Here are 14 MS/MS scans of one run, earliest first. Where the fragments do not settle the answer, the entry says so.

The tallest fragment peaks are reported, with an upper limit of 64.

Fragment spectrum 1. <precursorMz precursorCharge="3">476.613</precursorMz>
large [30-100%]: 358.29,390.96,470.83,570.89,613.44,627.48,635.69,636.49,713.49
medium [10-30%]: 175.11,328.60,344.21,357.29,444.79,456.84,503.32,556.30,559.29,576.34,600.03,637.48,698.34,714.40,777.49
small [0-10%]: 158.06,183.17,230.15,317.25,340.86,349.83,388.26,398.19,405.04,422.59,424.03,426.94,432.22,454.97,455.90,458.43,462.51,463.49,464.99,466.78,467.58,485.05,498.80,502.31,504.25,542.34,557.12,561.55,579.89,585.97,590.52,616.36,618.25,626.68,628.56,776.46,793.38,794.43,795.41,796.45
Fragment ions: 175.11 = y(1) | 317.25 = b(1) | 357.29 = y(7)^2 | 358.29 = b(5)^2 | 388.26 = b(2) | 432.22 = y(4) | 470.83 = parent-H2O^3 | 498.80 = b(8)^2 | 502.31 = b(3) | 503.32 = y(5) | 504.25 = y(5) M+1 | 556.30 = y(11)^2 | 559.29 = b(4) | 570.89 = b(10)^2 | 616.36 = y(6) | 627.48 = b(11)^2 | 698.34 = b(5)-NH3 | 713.49 = y(7) | 714.40 = y(7) M+1
Putative IDs:
1) [+229.1629]-SANGRPLASGIR, confident, 99%

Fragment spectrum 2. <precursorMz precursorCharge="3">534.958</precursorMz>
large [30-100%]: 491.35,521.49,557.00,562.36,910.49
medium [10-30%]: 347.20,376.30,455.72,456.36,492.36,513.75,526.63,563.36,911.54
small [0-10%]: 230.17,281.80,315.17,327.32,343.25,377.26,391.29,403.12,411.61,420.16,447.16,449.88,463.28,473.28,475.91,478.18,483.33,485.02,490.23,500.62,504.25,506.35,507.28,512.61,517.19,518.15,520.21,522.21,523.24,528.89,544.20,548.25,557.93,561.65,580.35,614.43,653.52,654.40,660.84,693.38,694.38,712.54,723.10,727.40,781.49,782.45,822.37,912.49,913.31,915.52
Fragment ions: 347.20 = y(4)^2 | 376.30 = y(1) | 377.26 = y(1) M+1 | 391.29 = b(4)^2 | 455.72 = b(5)^2 | 473.28 = y(2)-H2O | 475.91 = y(6)^2 | 491.35 = y(2) | 492.36 = y(2) M+1 | 506.35 = b(2) | 521.49 = b(6)^2 | 557.00 = b(7)^2 | 562.36 = y(3) | 563.36 = y(3) M+1 | 614.43 = b(8)^2 | 653.52 = b(3) | 693.38 = y(4) | 694.38 = y(4) M+1 | 781.49 = b(4) | 782.45 = b(4) M+1 | 822.37 = y(5) | 910.49 = b(5) | 911.54 = b(5) M+1
Putative IDs:
1) [+229.1629]-YIFQEMADK[+229.1629], confident, 99%

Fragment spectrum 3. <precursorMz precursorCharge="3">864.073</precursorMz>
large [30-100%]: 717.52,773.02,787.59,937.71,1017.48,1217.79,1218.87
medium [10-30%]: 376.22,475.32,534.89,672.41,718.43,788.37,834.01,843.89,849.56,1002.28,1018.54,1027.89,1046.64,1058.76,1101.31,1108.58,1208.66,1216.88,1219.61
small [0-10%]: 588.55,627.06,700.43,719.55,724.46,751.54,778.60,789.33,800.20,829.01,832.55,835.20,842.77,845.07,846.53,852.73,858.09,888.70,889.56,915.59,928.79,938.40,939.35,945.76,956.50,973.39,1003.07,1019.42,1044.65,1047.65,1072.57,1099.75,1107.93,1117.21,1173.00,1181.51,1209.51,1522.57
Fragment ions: 376.22 = y(1) | 475.32 = y(2) | 588.55 = y(3) | 672.41 = a(3) | 717.52 = y(4) | 718.43 = y(4) M+1 | 773.02 = b(10)^2 | 787.59 = y(11)^2 | 832.55 = y(5) | 915.59 = y(6)-H2O | 937.71 = b(13)^2 | 1002.28 = b(14)^2 | 1017.48 = b(6) | 1018.54 = b(6) M+1 | 1027.89 = y(15)^2 | 1046.64 = y(7) | 1047.65 = y(7) M+1 | 1058.76 = b(15)^2 | 1101.31 = y(16)^2 | 1107.93 = b(16)^2
Putative IDs:
1) [+229.1629]-C[+57.0215]FYTTDTEC[+57.0215]DLTDEIVK[+229.1629] with a sodium ion in place of a proton (+21.982 Da); the site is not settled, probable, 90%

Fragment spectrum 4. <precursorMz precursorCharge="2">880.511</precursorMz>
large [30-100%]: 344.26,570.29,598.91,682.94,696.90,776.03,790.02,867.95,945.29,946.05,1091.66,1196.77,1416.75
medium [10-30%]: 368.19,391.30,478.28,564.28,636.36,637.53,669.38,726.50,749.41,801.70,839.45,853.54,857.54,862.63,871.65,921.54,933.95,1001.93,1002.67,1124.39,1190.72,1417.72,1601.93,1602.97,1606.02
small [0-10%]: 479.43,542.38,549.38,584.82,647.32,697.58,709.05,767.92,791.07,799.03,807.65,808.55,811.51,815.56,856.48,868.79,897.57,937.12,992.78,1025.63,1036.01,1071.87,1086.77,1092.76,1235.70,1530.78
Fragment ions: 344.26 = b(1) | 368.19 = y(2) | 542.38 = a(3) | 564.28 = y(4) | 570.29 = b(3) | 598.91 = b(7)^2 | 647.32 = b(8)^2 | 669.38 = b(4) | 696.90 = b(9)^2 | 709.05 = y(10)^2 | 726.50 = b(5) | 790.02 = b(10)^2 | 811.51 = a(6) | 839.45 = b(6) | 871.65 = parent-H2O^2 | 921.54 = y(5) | 1091.66 = y(7) | 1092.76 = y(7) M+1 | 1190.72 = y(8) | 1196.77 = b(7) | 1416.75 = y(10) | 1417.72 = y(10) M+1
Putative IDs:
1) [+229.1629]-NPEVGLK[+229.1629]PVWY, confident, 99%

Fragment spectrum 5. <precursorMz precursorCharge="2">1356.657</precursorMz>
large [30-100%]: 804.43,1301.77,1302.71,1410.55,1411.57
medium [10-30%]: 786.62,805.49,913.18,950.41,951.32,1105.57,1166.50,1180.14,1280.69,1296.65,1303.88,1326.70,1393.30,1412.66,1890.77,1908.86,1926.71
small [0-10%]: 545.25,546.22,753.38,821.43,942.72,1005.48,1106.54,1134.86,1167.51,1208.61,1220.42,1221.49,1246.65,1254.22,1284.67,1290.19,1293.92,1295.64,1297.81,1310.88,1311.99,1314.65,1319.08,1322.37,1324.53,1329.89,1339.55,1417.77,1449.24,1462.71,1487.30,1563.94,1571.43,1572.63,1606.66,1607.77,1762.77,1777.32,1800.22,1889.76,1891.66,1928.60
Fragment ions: 545.25 = b(2) | 804.43 = y(6) | 805.49 = y(6) M+1 | 821.43 = b(4) | 950.41 = b(5) | 951.32 = b(5) M+1 | 1105.57 = y(9) | 1106.54 = y(9) M+1 | 1166.50 = b(7) | 1167.51 = b(7) M+1 | 1284.67 = y(11)-NH3 | 1295.64 = b(8) | 1301.77 = y(11) | 1410.55 = b(9) | 1411.57 = b(9) M+1 | 1606.66 = b(11) | 1607.77 = b(11) M+1 | 1889.76 = b(14)-H2O | 1890.77 = y(16) | 1891.66 = y(16) M+1
Putative IDs:
1) [+229.1629]-WEFEESEEDPVTSIPYQLQR isolated at M+1, probable, 85%

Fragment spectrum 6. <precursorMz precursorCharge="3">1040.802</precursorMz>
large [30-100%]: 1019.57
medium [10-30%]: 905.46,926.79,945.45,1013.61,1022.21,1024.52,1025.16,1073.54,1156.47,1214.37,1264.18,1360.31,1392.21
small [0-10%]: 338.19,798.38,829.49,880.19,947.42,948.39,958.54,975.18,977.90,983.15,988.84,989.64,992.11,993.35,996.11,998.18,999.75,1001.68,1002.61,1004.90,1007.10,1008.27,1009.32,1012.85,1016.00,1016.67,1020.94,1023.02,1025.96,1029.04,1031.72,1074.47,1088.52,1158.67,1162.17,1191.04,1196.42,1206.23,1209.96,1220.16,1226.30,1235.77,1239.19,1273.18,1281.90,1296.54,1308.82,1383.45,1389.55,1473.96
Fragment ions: 338.19 = y(2) | 798.38 = y(6) | 829.49 = b(6) | 945.45 = y(7) | 958.54 = b(7) | 1024.52 = y(16)^2 | 1073.54 = b(8) | 1074.47 = b(8) M+1 | 1088.52 = b(17)^2 | 1162.17 = b(18)^2 | 1296.54 = y(10) | 1392.21 = b(22)^2
Putative IDs:
1) [+229.1629]-SSAQLLEDW[+3.9949]GM[+15.9949]EDIDHVFSEEDYR, unlikely, 35%

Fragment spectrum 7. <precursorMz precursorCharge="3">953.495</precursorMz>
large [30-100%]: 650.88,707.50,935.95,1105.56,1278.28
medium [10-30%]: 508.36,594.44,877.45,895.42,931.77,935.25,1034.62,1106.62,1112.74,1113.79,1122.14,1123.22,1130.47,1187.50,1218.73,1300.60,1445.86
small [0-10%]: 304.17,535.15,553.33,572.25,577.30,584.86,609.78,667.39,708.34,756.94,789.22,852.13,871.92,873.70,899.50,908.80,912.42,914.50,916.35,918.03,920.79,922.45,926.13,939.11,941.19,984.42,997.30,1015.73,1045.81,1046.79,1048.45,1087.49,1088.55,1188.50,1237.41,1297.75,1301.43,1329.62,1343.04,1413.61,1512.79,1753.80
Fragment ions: 304.17 = y(2) | 508.36 = b(7)^2 | 553.33 = y(9)^2 | 572.25 = b(3) | 594.44 = b(9)^2 | 650.88 = b(10)^2 | 707.50 = b(11)^2 | 756.94 = b(12)^2 | 877.45 = b(14)^2 or y(7)-H2O | 895.42 = y(7) | 916.35 = b(6) | 922.45 = y(16)^2 | 926.13 = b(15)^2 | 1087.49 = y(9)-H2O | 1088.55 = y(9)-NH3 | 1105.56 = y(9) | 1106.62 = y(9) M+1 | 1130.47 = b(8) | 1187.50 = b(9) | 1188.50 = b(9) M+1 | 1218.73 = y(10) | 1278.28 = b(21)^2 | 1300.60 = b(10) | 1301.43 = b(10) M+1 | 1413.61 = b(11) | 1445.86 = y(12) | 1512.79 = b(12) | 1753.80 = b(14)
Putative IDs:
1) [+229.1629]-LNN[+0.9840]DDNVDGLLVQLPLPEHIDER, possible, 55%
2) [+229.1629]-LN[+0.9840]NDDNVDGLLVQLPLPEHIDER, possible, 40%
Positional isomers that this scan does not fully resolve.

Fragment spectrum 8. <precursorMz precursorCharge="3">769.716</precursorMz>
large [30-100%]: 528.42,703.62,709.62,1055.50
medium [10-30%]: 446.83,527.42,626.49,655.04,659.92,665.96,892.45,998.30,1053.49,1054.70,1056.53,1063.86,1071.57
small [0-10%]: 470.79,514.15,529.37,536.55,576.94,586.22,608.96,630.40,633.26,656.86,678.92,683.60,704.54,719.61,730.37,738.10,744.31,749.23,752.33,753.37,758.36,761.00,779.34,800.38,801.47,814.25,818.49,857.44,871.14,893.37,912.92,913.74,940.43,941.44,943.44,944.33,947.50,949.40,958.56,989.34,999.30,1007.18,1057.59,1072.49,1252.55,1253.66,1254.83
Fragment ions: 446.83 = b(5)^2 | 528.42 = b(6)^2 | 626.49 = b(8)^2 | 630.40 = y(5) | 633.26 = b(3)-H2O | 655.04 = b(9)^2 | 683.60 = b(10)^2 | 758.36 = y(6) | 779.34 = b(4) | 892.45 = b(5) | 893.37 = b(5) M+1 | 912.92 = b(14)^2 | 947.50 = b(15)-H2O^2 | 1007.18 = b(16)^2 | 1054.70 = b(17)-H2O^2 | 1055.50 = b(6) | 1063.86 = b(17)^2 | 1252.55 = y(12) | 1253.66 = y(12) M+1
Putative IDs:
1) [+229.1629]-NC[+57.0215]FQLYPVGGPSQFSTIY, probable, 90%

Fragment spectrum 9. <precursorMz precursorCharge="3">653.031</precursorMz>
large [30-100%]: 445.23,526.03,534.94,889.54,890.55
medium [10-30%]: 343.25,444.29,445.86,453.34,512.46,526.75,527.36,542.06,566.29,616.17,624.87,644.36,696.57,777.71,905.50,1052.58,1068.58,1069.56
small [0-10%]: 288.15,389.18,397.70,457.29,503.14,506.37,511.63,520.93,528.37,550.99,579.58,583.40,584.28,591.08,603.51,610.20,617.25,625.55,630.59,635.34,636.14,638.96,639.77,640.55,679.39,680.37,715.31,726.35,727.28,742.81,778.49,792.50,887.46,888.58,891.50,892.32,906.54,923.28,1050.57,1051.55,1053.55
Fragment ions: 288.15 = y(2) | 343.25 = b(1) | 445.23 = y(7)^2 | 453.34 = b(5)^2 | 526.03 = b(6)-H2O^2 | 526.75 = y(8)^2 | 534.94 = b(6)^2 | 566.29 = y(4) | 583.40 = b(7)^2 | 591.08 = y(9)^2 | 679.39 = y(5) | 696.57 = b(9)^2 | 792.50 = y(6) | 887.46 = b(5)-H2O | 889.54 = y(7) | 890.55 = y(7) M+1 | 905.50 = b(5) | 906.54 = b(5) M+1 | 1050.57 = b(6)-H2O | 1051.55 = b(6)-NH3 | 1052.58 = y(8) | 1053.55 = y(8) M+1 | 1068.58 = b(6) | 1069.56 = b(6) M+1
Putative IDs:
1) [+229.1629]-IPW[+3.9949]FQYPIIYDIR, likely, 80%

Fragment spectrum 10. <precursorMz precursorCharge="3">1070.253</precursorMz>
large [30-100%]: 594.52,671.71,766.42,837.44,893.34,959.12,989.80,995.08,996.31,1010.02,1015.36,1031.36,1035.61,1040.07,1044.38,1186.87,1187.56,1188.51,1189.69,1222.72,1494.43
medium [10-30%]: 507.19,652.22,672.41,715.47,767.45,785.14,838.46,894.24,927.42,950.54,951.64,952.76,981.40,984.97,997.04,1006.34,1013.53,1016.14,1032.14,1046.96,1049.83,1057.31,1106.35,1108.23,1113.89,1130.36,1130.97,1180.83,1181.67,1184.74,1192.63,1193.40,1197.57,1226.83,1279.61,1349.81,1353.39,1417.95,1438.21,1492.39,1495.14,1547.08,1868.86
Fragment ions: 507.19 = b(5)^2 | 652.22 = y(3) | 671.71 = b(8)^2 | 766.42 = y(4) | 767.45 = y(4) M+1 | 785.14 = b(11)^2 | 837.44 = y(5) | 893.34 = b(13)^2 | 950.54 = y(6) | 1006.34 = b(15)-H2O^2 | 1015.36 = b(15)^2 | 1113.89 = b(6) | 1130.36 = b(17)^2 | 1180.83 = y(8) | 1186.87 = b(18)^2 | 1226.83 = b(7) | 1279.61 = b(20)^2
Putative IDs:
1) [+229.1629]-K[+229.1629]APQETLN[+0.9840]GGITDMLTELANFEK[+229.1629], likely, 70%
2) [+229.1629]-K[+229.1629]APQ[+0.9840]ETLNGGITDMLTELANFEK[+229.1629], unlikely, 10%
Positional isomers that this scan does not fully resolve.

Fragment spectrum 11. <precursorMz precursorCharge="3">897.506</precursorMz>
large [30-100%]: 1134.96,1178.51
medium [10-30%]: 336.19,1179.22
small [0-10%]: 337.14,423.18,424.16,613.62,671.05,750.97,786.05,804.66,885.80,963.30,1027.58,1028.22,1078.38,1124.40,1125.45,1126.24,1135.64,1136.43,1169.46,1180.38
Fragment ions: 336.19 = y(3) | 423.18 = y(4) | 424.16 = y(4) M+1 | 613.62 = b(7)^2 | 804.66 = b(11)^2 | 1134.96 = b(17)^2 | 1169.46 = b(18)-H2O^2 | 1178.51 = b(18)^2
Putative IDs:
1) [+229.1629]-DVPLTIK[+229.1629]DPAVGFLETISPGY, probable, 90%

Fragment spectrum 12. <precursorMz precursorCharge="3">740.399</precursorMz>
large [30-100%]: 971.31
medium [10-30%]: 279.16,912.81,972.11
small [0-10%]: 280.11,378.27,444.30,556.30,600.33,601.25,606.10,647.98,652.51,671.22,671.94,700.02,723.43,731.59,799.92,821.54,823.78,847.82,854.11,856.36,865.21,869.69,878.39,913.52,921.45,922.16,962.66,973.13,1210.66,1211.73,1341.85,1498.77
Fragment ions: 279.16 = y(2) | 444.30 = b(2) | 600.33 = a(4) | 606.10 = b(9)^2 | 700.02 = b(11)^2 | 865.21 = b(14)^2 | 878.39 = y(8) | 912.81 = b(15)-H2O^2 | 921.45 = b(15)^2 | 971.31 = b(16)^2 | 1210.66 = b(9) | 1211.73 = b(9) M+1 | 1341.85 = b(10)
Putative IDs:
1) [+229.1629]-TIPSQILEVMGDQSLVPY, probable, 90%

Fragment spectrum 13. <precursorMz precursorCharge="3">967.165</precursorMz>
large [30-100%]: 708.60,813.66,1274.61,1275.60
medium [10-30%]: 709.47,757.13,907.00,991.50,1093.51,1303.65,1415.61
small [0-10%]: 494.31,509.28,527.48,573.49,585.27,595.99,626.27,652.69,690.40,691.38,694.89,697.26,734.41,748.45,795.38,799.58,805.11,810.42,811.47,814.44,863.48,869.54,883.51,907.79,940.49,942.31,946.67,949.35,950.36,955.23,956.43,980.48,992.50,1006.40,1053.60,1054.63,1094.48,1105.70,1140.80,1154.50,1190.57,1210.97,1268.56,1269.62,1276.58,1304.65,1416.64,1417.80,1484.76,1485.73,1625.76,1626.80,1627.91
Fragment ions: 690.40 = y(6) | 691.38 = y(6) M+1 | 708.60 = b(10)^2 | 757.13 = b(11)^2 | 813.66 = b(12)^2 | 883.51 = b(5) | 940.49 = b(6) | 991.50 = y(9) | 992.50 = y(9) M+1 | 1053.60 = b(7) | 1054.63 = b(7) M+1 | 1105.70 = b(18)^2 | 1154.50 = b(8) | 1268.56 = b(9) | 1269.62 = b(9) M+1 | 1274.61 = y(12) | 1275.60 = y(12) M+1 | 1303.65 = b(22)^2 | 1415.61 = b(10) | 1416.64 = b(10) M+1 | 1484.76 = y(14) | 1485.73 = y(14) M+1 | 1625.76 = b(12) | 1626.80 = b(12) M+1
Putative IDs:
1) [+229.1629]-EM[+15.9949]YTLGITNFPIPGEPGFPLNAIY, probable, 90%

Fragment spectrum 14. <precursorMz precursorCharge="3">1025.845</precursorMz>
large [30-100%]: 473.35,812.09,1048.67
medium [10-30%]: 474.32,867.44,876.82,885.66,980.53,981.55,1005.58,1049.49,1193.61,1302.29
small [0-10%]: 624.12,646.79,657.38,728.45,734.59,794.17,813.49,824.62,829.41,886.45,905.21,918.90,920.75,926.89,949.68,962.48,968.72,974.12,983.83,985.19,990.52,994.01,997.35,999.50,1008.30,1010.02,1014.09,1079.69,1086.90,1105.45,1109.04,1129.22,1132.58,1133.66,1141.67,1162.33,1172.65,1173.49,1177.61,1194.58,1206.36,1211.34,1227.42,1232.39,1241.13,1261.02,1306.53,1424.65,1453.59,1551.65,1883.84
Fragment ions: 473.35 = y(2) | 474.32 = y(2) M+1 | 657.38 = b(4) | 728.45 = b(5) | 812.09 = b(13)^2 | 829.41 = b(6) | 867.44 = y(5) | 876.82 = b(14)-H2O^2 or b(14)-NH3^2 | 885.66 = b(14)^2 | 962.48 = y(6)-H2O | 980.53 = y(6) | 981.55 = y(6) M+1 | 1014.09 = y(15)-H2O^2 | 1048.67 = b(17)^2 | 1079.69 = y(7) | 1193.61 = y(8) | 1194.58 = y(8) M+1 | 1302.29 = b(21)^2 | 1551.65 = b(12)
Putative IDs:
1) [+229.1629]-QEGIATSDNFMQAFLNVLDQC[+47.9847]PK[+229.1629], probable, 90%

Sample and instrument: The sample was sourced from Homo sapiens. Recorded for this sample: fraction: 17. Enzyme: trypsin. Fragmentation: CID; instrument: Orbitrap Fusion Lumos. The fragment scans are low resolution (about ±0.5 m/z).